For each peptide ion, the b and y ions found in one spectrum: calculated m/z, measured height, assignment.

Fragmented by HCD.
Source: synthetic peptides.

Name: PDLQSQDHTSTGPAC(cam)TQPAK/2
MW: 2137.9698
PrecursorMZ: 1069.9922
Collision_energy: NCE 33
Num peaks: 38
147.113 12 y1+
213.087 15 b2+
218.150 9 y2+
315.203 100 y3+
326.171 12 b3+
443.261 7 y4+
454.230 18 b4+
541.262 2 b5+
544.309 10 y5+
634.281 2 b12++
669.320 6 b6+
678.322 2 y13++
704.340 14 y6+
718.326 7 b14++
784.347 27 b7+
798.341 7 b15++
843.381 12 y16++
872.429 14 y8+
907.410 5 y17++
912.894 9 b17++
921.406 17 b8+
929.451 29 y9+
963.952 35 y18++
996.939 2 b19++
1021.466 8 y19++
1022.454 20 b9+
1030.499 14 y10+
1109.486 9 b10+
1117.531 25 y11+
1210.533 8 b11+
1218.578 20 y12+
1267.555 11 b12+
1355.637 15 y13+
1435.645 7 b14+
1470.664 5 y14+
1595.675 2 b15+
1685.755 2 y16+
1824.782 3 b17+

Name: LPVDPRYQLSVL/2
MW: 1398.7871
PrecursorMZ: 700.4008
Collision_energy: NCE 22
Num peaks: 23
132.102 3 y1+
211.144 12 b2+
231.170 12 y2+
310.213 10 b3+
318.202 5 y3+
425.239 36 b4+
431.286 4 y4+
485.261 7 b8++
541.803 12 b9++
585.319 40 b10++
595.332 3 y10++
634.854 100 b11++
643.859 69 y11++
678.393 2 b6+
841.457 2 b7+
969.515 7 b8+
975.562 41 y8+
1082.599 10 b9+
1090.589 13 y9+
1169.631 11 b10+
1189.658 12 y10+
1268.700 3 b11+
1286.710 3 y11+

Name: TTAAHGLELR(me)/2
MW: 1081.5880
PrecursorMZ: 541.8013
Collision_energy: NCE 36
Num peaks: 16
189.135 38 y1+
203.103 15 b2+
274.140 14 b3+
302.219 41 y2+
345.177 2 b4+
369.716 71 y6++
405.235 14 y7++
431.261 9 y3+
440.754 14 y8++
491.277 8 y9++
539.257 3 b6+
544.345 9 y4+
601.367 100 y5+
738.426 55 y6+
809.463 24 y7+
880.500 30 y8+

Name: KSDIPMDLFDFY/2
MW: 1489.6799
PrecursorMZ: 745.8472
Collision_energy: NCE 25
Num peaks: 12
182.081 31 y1+
329.150 48 y2+
444.177 5 y3+
444.245 72 b4+
581.776 9 b10++
655.310 5 b11++
672.339 10 b6+
787.365 15 b7+
900.450 28 b8+
1047.449 51 y8+
1162.545 100 b10+
1309.613 27 b11+

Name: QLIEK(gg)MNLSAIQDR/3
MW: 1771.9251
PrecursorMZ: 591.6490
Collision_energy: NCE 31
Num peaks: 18
175.119 15 y1+
242.150 10 b2+
266.148 3 y4++
290.146 7 y2+
355.234 4 b3+
418.204 24 y3+
484.277 2 b4+
531.289 30 y4+
586.311 2 b9++
602.326 51 y5+
645.335 6 y10++
689.358 100 y6+
709.856 3 y11++
766.398 4 y12++
802.442 21 y7+
916.485 14 y8+
971.498 2 b7+
1047.525 5 y9+

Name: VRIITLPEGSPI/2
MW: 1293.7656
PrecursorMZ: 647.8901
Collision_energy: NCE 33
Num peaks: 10
229.155 100 y2+
256.177 1 b2+
316.187 3 y3+
482.345 3 b4+
583.393 6 b5+
599.304 7 y6+
696.477 26 b6+
922.572 10 b8+
979.594 8 b9+
1066.625 40 b10+

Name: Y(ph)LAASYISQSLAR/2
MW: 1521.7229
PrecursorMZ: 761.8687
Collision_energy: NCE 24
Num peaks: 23
175.119 8 y1+
246.156 12 y2+
357.121 57 b2+
359.240 5 y3+
428.158 84 b3+
446.272 16 y4+
499.195 30 b4+
512.775 3 y9++
548.293 1 y10++
574.331 12 y5+
583.812 13 y11++
586.227 10 b5+
640.354 3 y12++
661.363 70 y6+
749.291 14 b6+
774.447 53 y7+
862.375 16 b7+
937.510 50 y8+
949.407 2 b8+
1024.542 100 y9+
1095.579 61 y10+
1166.616 37 y11+
1277.581 1 b11+

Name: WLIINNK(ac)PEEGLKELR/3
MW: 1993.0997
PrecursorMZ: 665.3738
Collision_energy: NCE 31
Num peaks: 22
175.119 7 y1+
273.174 4 y4++
288.203 9 y2+
300.171 50 b2+
358.227 1 y6++
413.255 12 b3+
417.246 5 y3+
535.796 21 y9++
545.341 2 y4+
620.848 14 y10++
677.870 12 y11++
715.446 11 y6+
734.891 41 y12++
791.433 37 y13++
844.489 7 y7+
847.975 33 y14++
904.517 9 y15++
973.531 5 y8+
1070.584 100 y9+
1240.690 7 y10+
1354.733 2 y11+
1468.775 2 y12+